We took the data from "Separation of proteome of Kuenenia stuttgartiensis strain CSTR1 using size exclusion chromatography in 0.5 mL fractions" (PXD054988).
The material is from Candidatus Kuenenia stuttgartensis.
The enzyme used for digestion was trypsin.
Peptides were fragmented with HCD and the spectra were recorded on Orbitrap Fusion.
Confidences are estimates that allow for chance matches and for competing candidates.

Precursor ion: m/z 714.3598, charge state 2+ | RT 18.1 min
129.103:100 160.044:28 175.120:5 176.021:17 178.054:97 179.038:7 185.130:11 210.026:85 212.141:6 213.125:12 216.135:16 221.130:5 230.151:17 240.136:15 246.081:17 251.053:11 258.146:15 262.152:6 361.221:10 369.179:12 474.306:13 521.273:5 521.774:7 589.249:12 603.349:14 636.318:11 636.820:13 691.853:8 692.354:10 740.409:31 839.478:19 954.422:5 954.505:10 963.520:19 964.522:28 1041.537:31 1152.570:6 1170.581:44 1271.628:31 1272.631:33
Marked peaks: 129.103 -> a1, 175.120 -> y1, 230.151 -> a2, 240.136 -> b2-H2O, 258.146 -> b2, 262.152 -> y2, 361.221 -> y3, 369.179 -> b3-H2O, 474.306 -> y4, 521.273 -> y9++, 589.249 -> b5, 603.349 -> y5, 636.318 -> y11++, 636.820 -> y11++ isotope, 740.409 -> y6, 839.478 -> y7, 954.422 -> b8, 954.505 -> y8, 1041.537 -> y9, 1152.570 -> y10-H2O, 1170.581 -> y10, 1271.628 -> y11, 1272.631 -> y11 isotope
Candidate: (cam)-VTESDVHEIVSR
Probability correct: 75%
Precursor neutral mass: 1426.705 Da